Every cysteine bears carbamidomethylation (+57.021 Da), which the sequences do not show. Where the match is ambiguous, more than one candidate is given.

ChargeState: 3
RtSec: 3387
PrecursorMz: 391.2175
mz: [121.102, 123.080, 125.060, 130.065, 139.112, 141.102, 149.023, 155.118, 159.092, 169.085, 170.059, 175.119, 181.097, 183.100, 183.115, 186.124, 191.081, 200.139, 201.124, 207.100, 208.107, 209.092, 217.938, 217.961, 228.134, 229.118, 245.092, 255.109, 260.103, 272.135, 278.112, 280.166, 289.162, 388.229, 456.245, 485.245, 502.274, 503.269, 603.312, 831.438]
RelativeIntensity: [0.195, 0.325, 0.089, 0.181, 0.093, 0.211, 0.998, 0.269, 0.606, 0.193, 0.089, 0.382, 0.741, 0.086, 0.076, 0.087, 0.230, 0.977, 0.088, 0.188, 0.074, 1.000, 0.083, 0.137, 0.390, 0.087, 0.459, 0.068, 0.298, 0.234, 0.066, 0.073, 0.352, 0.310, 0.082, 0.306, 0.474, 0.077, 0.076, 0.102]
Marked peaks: {"a2": 200.139, "y4": 502.274, "b2": 228.134, "y1": 175.119, "y2": 289.162, "y3": 388.229, "y4-17": 485.245, "y2-17": 272.135, "y7": 831.438, "b4": 456.245}
Candidates:
1. NIIDLTNVNR (secure, 99%)
Modifications: none | Formula: C49H86N16O17 | Calculated monoisotopic mass: 1170.6357 Da | Measured neutral mass: 1170.631 Da | Specificity: one end was not made by the enzyme | Residues whose order the peaks leave open: N1-I2, L5-T6

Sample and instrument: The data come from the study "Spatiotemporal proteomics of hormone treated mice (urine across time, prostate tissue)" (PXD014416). Organism: Mus musculus. The sample: material: urine; treatment: untreated (before hormone pellet); time: 0 weeks. Digest: trypsin. Measured on Q Exactive (HCD).